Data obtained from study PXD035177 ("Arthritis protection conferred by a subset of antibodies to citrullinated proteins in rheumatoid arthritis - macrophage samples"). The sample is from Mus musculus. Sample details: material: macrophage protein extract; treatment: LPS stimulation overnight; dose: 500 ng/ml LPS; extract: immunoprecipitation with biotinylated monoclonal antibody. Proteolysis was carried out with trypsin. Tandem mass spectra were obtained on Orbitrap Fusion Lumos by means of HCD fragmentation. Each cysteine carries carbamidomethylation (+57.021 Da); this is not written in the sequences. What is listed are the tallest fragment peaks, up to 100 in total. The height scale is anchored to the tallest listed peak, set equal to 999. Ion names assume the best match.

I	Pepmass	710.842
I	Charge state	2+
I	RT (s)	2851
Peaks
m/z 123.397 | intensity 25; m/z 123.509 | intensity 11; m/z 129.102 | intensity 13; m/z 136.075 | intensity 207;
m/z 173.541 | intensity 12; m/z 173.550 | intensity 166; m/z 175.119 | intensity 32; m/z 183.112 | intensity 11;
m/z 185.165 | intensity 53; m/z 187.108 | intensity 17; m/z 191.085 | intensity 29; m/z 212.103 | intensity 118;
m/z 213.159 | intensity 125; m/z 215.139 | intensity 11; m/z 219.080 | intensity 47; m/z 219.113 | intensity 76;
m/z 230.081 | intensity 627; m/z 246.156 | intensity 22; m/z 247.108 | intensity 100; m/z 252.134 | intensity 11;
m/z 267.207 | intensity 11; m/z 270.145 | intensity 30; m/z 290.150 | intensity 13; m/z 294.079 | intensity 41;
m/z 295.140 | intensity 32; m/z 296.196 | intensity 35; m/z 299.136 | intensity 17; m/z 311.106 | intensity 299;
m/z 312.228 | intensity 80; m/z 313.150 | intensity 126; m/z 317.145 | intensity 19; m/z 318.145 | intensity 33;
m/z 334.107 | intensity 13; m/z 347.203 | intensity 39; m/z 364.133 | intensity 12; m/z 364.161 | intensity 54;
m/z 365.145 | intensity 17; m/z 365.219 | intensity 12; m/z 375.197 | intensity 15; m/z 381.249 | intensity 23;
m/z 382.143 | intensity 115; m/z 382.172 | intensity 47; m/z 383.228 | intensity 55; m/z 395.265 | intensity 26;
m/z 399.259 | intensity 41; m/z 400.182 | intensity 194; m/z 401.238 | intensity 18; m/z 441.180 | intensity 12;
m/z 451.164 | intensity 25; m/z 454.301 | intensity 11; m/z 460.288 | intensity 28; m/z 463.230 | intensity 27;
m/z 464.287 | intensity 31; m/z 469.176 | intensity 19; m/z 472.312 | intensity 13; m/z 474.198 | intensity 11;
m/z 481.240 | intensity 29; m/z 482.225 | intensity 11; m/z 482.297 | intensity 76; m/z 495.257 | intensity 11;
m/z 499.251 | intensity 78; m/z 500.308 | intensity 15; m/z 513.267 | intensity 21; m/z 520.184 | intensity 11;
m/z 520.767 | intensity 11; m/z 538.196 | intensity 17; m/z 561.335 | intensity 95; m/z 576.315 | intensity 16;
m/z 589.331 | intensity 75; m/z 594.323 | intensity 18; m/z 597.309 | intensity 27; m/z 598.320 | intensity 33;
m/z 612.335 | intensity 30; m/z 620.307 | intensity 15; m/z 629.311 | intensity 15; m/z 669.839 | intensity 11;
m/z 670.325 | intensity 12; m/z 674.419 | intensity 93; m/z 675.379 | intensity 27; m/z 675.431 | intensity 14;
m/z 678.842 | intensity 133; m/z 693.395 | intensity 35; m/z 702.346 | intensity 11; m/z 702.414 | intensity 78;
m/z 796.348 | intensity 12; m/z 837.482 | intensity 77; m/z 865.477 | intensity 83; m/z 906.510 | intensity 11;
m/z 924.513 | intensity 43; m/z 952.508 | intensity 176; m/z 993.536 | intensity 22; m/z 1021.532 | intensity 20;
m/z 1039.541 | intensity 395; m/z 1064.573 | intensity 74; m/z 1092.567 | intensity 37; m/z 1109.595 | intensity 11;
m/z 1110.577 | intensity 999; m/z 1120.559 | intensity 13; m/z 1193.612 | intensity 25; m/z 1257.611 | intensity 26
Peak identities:
ion	m/z
y1	175.12
y2	246.16
y3	347.20
y4	460.29
y5	589.33
y6	702.41
y7	865.48
y8	952.51
y9	1039.54
y10	1110.58
y11	1257.61
y11++	629.31
b2	311.11
b3	382.14
b4	469.18
y9-H2O	1021.53
y10-H2O	1092.57
y11-CH4SO	1193.61
y11-CH4SO++	597.31
y11-H2O++	620.31
b2-CH4SO	247.11
b3-CH4SO	318.15
b3-H2O	364.13
b4-H2O	451.16
b5-H2O	538.20
a4	441.18
precursor-CH4SO++	678.84
int M[+15.9949]A-CO	191.09
int LT	215.14
int M[+15.9949]A	219.08
imm(Y)	136.08
Candidate peptides: {"YM[+15.9949]ASSYLT[+27.9949]LTAR": 0.70, "YM[+15.9949]ASS[+27.9949]YLTLTAR": 0.10}
Precursor neutral mass: 1419.669 Da